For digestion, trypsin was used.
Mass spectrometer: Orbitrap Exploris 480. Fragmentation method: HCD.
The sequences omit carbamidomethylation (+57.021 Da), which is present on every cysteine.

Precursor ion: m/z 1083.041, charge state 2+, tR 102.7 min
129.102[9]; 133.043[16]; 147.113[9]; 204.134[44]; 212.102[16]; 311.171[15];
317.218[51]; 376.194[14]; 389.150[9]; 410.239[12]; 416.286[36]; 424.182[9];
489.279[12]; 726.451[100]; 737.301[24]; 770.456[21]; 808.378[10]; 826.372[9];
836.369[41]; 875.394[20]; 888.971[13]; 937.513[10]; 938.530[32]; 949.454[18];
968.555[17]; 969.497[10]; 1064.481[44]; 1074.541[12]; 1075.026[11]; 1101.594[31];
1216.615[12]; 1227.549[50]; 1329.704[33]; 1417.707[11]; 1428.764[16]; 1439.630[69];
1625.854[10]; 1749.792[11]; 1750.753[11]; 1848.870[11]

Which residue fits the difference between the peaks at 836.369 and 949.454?
Difference 113.085, in line with leucine or isoleucine (L/I) (residue mass 113.084).

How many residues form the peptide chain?
Peptide length = 19 residues.

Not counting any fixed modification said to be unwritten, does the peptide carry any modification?
No, none.

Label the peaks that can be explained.
147.113 is y1+ +K, 204.134 is y2+ +G, 317.218 is y3+ +I, 416.286 is y4+ +V, 726.451 is y7+ +PNV, 938.530 is y9+ +PD, 1101.594 is y10+ +Y, 1216.615 is y11+ +D, 1329.704 is y12+ +L, 1428.764 is y13+ +V, 888.971 is y16++ +PNH, 389.150 is b3+ +DIC, 737.301 is b6+ +PNH, 836.369 is b7+ +V, 949.454 is b8+ +L, 1064.481 is b9+ +D, 1227.549 is b10+ +Y, 1439.630 is b12+ +PD, 1749.792 is b15+ +PNV, 875.394 is b15++, 1848.870 is b16+ +V, 129.102 is y1-H2O+, 808.378 is a7+, 212.102 is int. PN, 311.171 is int. PNV, 410.239 is int. PNVV, 424.182 is int. PDPN, 133.043 is Imm-C(cam)

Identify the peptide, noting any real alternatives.
DICPNHVLDYPDPNVVIGK [0.99]